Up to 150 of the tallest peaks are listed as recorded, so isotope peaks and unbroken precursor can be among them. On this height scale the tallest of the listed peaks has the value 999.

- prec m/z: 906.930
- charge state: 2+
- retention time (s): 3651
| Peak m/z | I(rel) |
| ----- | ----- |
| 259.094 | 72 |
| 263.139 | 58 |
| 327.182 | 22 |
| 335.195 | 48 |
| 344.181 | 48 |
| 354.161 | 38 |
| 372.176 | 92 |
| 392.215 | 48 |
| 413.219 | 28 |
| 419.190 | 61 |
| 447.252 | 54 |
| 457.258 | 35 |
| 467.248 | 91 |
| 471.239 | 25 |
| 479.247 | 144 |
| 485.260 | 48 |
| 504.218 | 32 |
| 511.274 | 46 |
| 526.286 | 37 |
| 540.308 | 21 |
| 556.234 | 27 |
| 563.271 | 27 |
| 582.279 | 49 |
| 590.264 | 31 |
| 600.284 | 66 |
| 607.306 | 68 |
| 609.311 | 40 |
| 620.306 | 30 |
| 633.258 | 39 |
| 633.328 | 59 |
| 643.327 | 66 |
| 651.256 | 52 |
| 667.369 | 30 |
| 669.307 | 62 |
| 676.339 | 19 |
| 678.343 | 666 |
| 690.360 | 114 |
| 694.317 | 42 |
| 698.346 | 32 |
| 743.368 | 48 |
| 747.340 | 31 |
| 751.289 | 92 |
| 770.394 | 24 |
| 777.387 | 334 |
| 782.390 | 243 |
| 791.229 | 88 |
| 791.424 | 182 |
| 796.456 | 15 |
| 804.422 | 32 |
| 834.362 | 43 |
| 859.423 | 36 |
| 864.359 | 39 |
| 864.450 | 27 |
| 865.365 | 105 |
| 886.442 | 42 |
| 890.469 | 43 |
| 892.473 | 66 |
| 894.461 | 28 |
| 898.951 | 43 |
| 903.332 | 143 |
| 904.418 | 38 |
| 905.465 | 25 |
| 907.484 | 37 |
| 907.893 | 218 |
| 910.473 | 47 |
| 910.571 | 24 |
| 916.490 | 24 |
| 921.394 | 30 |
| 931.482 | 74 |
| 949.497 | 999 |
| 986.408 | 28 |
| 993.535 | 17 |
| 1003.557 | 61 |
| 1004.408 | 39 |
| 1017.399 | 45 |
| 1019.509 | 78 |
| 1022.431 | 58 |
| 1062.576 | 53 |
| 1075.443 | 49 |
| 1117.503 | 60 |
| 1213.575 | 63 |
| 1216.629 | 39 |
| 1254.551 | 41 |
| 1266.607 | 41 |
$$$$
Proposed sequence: EELIDC[Trioxidation]LGTIAQSGTSK [high, 90%]
PTMs: trioxidation on C6; Neutral mass: 1811.845 Da; Order not shown by the fragments: T15-K17
Peak labels: b(2) (259.094), y(3) (335.195), a(3) (344.181), b(3)-H2O (354.161), b(3) (372.176), y(4) (392.215), b(4)-H2O (467.248), y(5) (479.247), b(4) (485.260), b(5)-H2O (582.279), b(5) (600.284), y(6) (607.306), y(7) (678.343), b(6) (751.289), y(8) (791.424), b(7) (864.359), y(9) (892.473), b(8) (921.394), y(10)-H2O (931.482), y(10) (949.497), b(9)-H2O (1004.408), b(9) (1022.431), y(11) (1062.576), b(10)-H2O (1117.503), y(12) (1213.575)

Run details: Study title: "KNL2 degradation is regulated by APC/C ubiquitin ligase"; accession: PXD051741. Sample from Arabidopsis thaliana. The sample: extract: IgG bead affinity purification, in-gel tryptic digest. Digest: trypsin. Analysis was carried out on maXis.